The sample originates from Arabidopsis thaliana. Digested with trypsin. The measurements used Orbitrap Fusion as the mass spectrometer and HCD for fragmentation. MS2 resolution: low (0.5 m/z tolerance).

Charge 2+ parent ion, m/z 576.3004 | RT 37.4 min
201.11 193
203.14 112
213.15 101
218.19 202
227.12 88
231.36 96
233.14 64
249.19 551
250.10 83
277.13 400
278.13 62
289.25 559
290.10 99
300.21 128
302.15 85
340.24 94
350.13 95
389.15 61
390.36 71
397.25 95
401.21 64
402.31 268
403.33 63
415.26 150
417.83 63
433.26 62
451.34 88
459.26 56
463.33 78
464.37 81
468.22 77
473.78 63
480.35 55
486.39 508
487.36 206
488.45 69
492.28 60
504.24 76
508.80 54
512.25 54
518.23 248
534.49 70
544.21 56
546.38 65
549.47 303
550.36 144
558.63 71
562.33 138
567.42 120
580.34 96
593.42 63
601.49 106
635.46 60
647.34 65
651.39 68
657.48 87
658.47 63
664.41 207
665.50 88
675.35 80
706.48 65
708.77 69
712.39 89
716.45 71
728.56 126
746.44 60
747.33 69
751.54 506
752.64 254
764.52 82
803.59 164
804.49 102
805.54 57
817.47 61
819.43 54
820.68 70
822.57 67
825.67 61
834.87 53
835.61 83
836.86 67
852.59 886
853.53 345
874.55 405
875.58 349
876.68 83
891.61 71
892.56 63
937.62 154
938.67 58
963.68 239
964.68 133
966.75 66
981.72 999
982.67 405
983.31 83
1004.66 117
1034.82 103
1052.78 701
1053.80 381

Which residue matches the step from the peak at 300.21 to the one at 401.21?
A gap of 101.00 fits threonine (T), residue mass 101.05.

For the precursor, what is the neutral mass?
Taking the proton mass 1.00728 off the m/z and then multiplying by 2 gives 1150.586 Da.

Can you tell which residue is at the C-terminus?
Residue: lysine (K).

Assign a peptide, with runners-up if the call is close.
VAETSDFIAAK
ID confidence: high, 99%
Competing matches: n/a

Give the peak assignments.
mz,ion
981.72,y9
852.59,y8
1052.78,y10
289.25,y3
751.54,y7
982.67,y9 iso1
1053.80,y10 iso1
853.53,y8 iso1
549.47,y5
402.31,y4
752.64,y7 iso1
963.68,y9-H2O
664.41,y6
218.19,y2
550.36,y5 iso1
964.68,y9-H2O iso1
300.21,b3
567.42,prec-H2O^2+
665.50,y6 iso1
835.61,y8-NH3 or a8
401.21,b4
403.33,y4 iso1

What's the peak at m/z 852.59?
At m/z 852.59: y8, corresponding to the last 8 residues (TSDFIAAK), charge 1+.

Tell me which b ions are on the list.
b3 and b4.

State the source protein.
Probable choline kinase 1 (CK1, Q9M9H6), residues 129 to 139; it is shared, with other genes numbering 2.

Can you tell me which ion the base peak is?
Peak at m/z 981.72, assigned y9: the last 9 residues (ETSDFIAAK), charge 1+.